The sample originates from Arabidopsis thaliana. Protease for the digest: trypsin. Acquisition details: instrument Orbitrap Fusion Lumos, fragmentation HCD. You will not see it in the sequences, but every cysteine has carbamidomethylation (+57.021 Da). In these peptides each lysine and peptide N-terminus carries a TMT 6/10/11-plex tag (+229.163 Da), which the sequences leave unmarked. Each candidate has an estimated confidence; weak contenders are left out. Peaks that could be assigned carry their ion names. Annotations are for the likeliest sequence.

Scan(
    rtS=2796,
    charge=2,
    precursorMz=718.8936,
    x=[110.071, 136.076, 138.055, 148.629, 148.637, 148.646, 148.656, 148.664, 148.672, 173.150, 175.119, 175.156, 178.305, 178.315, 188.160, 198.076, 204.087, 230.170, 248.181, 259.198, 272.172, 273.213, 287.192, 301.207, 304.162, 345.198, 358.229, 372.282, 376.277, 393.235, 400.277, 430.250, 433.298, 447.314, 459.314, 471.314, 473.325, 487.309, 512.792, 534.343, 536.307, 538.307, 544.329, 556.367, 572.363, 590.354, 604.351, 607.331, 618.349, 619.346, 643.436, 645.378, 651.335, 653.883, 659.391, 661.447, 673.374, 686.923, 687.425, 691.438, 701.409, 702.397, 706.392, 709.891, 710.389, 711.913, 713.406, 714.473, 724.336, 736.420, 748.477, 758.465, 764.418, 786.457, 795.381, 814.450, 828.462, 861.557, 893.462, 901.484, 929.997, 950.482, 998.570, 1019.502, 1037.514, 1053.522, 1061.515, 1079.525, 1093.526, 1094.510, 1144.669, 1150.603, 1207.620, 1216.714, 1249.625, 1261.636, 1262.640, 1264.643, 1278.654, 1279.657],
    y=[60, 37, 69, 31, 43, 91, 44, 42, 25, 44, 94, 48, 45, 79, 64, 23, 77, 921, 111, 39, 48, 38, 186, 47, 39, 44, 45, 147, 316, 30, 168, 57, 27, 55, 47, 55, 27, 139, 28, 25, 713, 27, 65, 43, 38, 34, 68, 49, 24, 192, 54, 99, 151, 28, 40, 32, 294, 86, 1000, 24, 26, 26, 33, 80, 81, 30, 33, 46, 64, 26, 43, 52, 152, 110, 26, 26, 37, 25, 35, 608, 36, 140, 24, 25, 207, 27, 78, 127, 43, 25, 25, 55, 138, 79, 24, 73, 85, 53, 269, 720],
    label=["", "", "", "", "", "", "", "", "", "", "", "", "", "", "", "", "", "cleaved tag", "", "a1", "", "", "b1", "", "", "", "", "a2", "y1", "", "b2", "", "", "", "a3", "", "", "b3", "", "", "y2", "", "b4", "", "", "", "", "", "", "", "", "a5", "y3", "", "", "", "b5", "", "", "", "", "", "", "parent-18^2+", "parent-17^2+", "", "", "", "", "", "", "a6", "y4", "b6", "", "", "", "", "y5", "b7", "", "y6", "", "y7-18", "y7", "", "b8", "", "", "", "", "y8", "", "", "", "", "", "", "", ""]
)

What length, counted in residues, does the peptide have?
9 residues in total.

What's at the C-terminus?
K = lysine.

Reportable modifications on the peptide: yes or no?
No, none to report.

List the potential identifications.
GLSGEIDCK
Reliability: high, 99%
Competing matches: nothing close

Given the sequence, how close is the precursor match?
Theoretical m/z = 718.8946, thus error = -1.4 ppm.

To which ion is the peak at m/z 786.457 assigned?
Assignment for m/z 786.457: b6, i.e. the first 6 residues (GLSGEI), charge 1+.

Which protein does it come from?
Beta-1,2-xylosyltransferase (XYLT, Q9LDH0), residues 325 to 333 (not unique: other genes encoding it, 4).

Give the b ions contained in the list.
b1, b2, b3, b4, b5, b6, b7 and b8.